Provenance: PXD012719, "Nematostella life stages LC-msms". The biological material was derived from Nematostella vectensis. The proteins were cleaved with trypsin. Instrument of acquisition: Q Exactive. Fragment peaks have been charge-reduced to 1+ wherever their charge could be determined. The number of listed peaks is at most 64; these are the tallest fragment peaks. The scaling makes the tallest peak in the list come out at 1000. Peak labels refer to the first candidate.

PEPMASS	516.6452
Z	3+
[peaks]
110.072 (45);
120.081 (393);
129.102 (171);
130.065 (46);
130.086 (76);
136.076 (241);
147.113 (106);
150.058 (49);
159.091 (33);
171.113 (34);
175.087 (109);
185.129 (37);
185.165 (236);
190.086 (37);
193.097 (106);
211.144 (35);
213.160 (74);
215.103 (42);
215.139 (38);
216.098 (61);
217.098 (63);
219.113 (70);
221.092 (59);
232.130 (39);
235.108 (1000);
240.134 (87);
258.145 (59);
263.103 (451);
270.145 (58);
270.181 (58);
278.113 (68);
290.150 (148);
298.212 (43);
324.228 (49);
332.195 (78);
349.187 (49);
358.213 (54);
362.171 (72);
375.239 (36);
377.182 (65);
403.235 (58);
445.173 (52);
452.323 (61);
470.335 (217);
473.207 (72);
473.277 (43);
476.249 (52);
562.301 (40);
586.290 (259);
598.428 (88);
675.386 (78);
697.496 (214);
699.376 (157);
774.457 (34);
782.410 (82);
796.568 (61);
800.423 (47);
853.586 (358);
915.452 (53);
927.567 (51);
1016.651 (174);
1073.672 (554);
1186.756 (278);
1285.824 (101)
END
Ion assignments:
y1 +K 147.113
y4 +PLL 470.335
y5 +K 598.428
y6 +V 697.496
y7 +V 796.568
y8 +G 853.586
y9 +Y 1016.651
y10 +G 1073.672
y11 +I 1186.756
y12 +V 1285.824
b2 +DF 263.103
b3 +V 362.171
y1-H2O 129.102
y1-NH3 130.086
y4-H2O 452.323
a2 235.108
int IG 171.113
int VI-CO 185.165
int GY-CO 193.097
int PL 211.144
int VI 213.160
int GY 221.092
int VIG 270.181
int GYG 278.113
int PLL 324.228
int GYGV 377.182
imm(F) 120.081
imm(Y) 136.076
Peptide call: DFVIGYGVVKPLLK (prob. 99%)
PTMs: none
Calculated mass: 1546.9123 Da
Share of listed intensity explained: 70%
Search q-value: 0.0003
Order not shown by the fragments: D1-F2, P11-L13